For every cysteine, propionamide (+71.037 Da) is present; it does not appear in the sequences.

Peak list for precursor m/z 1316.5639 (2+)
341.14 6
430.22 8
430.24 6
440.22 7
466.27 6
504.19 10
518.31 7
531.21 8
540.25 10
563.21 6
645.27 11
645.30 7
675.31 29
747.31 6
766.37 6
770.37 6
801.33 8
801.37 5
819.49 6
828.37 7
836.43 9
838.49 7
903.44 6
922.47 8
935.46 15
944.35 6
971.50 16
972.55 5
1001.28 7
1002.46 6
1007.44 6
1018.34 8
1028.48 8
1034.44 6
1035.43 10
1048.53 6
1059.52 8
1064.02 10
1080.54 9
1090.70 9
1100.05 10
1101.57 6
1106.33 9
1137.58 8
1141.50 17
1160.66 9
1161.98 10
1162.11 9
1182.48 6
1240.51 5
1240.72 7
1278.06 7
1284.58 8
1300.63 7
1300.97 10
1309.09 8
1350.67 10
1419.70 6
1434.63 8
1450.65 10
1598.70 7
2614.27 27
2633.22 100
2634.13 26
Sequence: (pyro)-QVM(ox)CLQDFFGDDDIFIACGPEK, probability 0.90
Molecular formula: C116H170N26O38S3
Protein match: Serine/threonine-protein kinase DCLK1 (DCLK1, O15075)
Neutral mass: 2631.113 Da
Residues whose order the peaks leave open: Q1-L5, Q6-F8, G10-D13, F15-I16, A17-C18, G19-K22
Fragment matches: y4 at 430.22, y6 at 675.31, y8 at 935.46, y9 at 1048.53, y13 at 1450.65, b5 at 645.27, b8 at 1035.43, b9 at 1182.48

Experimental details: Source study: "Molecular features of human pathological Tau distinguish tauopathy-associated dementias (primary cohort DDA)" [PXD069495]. Sample from Homo sapiens. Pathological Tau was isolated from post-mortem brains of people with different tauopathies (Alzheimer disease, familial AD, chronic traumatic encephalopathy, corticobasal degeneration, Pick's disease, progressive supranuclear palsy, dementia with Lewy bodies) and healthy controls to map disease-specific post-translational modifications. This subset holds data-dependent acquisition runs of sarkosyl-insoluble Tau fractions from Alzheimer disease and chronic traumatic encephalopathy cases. Cleavage enzyme: trypsin. The measurements were made on timsTOF Pro.